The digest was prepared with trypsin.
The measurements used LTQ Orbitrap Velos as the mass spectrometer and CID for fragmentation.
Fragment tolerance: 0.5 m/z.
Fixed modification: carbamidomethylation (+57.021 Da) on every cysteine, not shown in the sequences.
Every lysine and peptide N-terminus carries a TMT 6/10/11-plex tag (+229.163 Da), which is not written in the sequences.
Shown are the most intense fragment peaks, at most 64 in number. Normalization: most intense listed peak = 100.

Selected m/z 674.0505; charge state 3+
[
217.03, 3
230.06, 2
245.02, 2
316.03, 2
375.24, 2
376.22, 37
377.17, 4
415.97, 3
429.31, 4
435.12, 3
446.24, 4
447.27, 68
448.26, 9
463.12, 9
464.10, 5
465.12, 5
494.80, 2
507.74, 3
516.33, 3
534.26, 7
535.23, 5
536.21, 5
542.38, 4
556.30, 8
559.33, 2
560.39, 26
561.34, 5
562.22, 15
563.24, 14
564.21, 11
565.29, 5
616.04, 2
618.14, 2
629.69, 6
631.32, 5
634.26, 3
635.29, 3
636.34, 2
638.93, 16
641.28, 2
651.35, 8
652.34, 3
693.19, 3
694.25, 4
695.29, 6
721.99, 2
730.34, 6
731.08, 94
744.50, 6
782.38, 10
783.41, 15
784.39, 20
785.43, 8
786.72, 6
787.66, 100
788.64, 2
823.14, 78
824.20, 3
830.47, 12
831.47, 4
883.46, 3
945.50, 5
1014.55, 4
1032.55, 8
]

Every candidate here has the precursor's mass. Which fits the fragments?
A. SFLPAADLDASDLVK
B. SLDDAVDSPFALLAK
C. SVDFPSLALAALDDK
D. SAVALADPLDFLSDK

Final answer: B, SLDDAVDSPFALLAK.

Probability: 0.95
Peak labels: y1 at 376.22; y1 M+1 at 377.17; y2-H2O at 429.31; y6++ at 446.24; y2 at 447.27; y2 M+1 at 448.26; y7++ at 494.80; y3-H2O at 542.38; b9-H2O++ at 556.30; y3 at 560.39; y3 M+1 at 561.34; b10++ at 638.93; b12++ at 731.08; y5 at 744.50; b13++ at 787.66; b14++ at 823.14; b6 at 830.47; b6 M+1 at 831.47; b7 at 945.50; b8 at 1032.55